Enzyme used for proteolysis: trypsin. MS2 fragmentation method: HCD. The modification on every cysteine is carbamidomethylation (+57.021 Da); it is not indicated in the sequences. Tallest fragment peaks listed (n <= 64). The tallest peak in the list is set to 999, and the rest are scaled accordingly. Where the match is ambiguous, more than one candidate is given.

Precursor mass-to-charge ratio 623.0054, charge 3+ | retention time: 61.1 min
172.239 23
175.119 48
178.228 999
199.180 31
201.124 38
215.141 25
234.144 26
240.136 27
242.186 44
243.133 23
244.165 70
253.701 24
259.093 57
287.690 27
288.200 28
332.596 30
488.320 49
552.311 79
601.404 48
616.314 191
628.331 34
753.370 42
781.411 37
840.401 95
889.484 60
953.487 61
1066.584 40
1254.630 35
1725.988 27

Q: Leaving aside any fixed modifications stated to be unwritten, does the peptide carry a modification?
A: Yes, the peptide carries oxidation on M13.

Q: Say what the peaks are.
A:
- y_2, 244.165
- y_5, 616.314
- y_6, 753.370
- y_7, 840.401
- y_8, 953.487
- b_2, 242.186
- y_5-CH4SO, 552.311
- y_8-CH4SO, 889.484

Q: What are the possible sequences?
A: LKEELSTLLSHPM[Oxidation]QPK (99%)

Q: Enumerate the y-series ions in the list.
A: y2, y5, y6, y7 and y8.

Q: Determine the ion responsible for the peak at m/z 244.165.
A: m/z 244.165 is assigned as y_2, that is, the last 2 residues (PK), charge 1+.

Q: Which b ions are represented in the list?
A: b2.

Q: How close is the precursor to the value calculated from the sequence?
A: The deviation from the calculated m/z of 623.0046 is +1.2 ppm.